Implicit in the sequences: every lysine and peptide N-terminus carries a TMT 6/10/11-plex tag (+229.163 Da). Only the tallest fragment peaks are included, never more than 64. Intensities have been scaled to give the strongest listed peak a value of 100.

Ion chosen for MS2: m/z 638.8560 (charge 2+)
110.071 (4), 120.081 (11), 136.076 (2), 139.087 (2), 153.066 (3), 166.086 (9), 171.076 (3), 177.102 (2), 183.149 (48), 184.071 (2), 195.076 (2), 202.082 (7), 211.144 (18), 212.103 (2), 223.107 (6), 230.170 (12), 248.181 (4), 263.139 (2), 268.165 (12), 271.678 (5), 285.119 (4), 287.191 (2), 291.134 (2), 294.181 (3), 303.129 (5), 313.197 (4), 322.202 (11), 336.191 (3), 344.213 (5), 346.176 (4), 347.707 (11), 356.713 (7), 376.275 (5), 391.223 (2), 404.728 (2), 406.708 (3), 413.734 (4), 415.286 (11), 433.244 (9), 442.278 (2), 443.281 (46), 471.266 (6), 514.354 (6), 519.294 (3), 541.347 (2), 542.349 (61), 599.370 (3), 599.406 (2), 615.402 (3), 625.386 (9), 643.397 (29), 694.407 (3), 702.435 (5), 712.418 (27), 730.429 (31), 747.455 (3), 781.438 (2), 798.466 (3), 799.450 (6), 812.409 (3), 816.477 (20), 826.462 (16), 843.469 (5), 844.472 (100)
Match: GGVVTSNPLGF (prob. 99%)
Mods: only the fixed ones; Theoretical neutral mass: 1275.7026 Da; Error: -4.0 ppm; Cleavages seen: 10 of 10; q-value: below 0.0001; From protein: Very long-chain specific acyl-CoA dehydrogenase, mitochondrial (ACADVL, A0A3Q2H2J1); Stretches of unproven order: none
Interpreted peaks:
110.071 4 n/a
120.081 11 immonium F
136.076 2 n/a
139.087 2 n/a
153.066 3 n/a
166.086 9 y1
171.076 3 n/a
177.102 2 n/a
183.149 48 internal PL-CO
184.071 2 internal SN-H2O
195.076 2 n/a
202.082 7 internal SN
211.144 18 internal PL
212.103 2 internal NP
223.107 6 y2
230.170 12 intact tag
248.181 4 n/a
263.139 2 n/a
268.165 12 internal PLG
271.678 5 n/a
285.119 4 internal TSN-H2O
287.191 2 b1
291.134 2 n/a
294.181 3 n/a
303.129 5 internal TSN
313.197 4 n/a
322.202 11 n/a
336.191 3 y3
344.213 5 b2
346.176 4 n/a
347.707 11 n/a
356.713 7 n/a
376.275 5 n/a
391.223 2 n/a
404.728 2 n/a
406.708 3 n/a
413.734 4 n/a
415.286 11 a3
433.244 9 y4
442.278 2 n/a
443.281 46 b3
471.266 6 n/a
514.354 6 a4
519.294 3 n/a
541.347 2 n/a
542.349 61 b4
599.370 3 n/a
599.406 2 n/a
615.402 3 a5
625.386 9 b5-H2O
643.397 29 b5
694.407 3 n/a
702.435 5 a6
712.418 27 b6-H2O
730.429 31 b6
747.455 3 n/a
781.438 2 n/a
798.466 3 n/a
799.450 6 n/a
812.409 3 n/a
816.477 20 a7
826.462 16 b7-H2O
843.469 5 n/a
844.472 100 b7

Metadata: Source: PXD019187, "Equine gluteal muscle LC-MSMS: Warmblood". The sample derives from Equus caballus. Sample conditions: strain: Warmblood; material: gluteus medius muscle; mixed groups: myofibrillar myopathy and control horses in one TMT10 set; extract: RIPA buffer protein extract, tryptic peptides. Proteolysis: trypsin. Spectrometer: Q Exactive HF.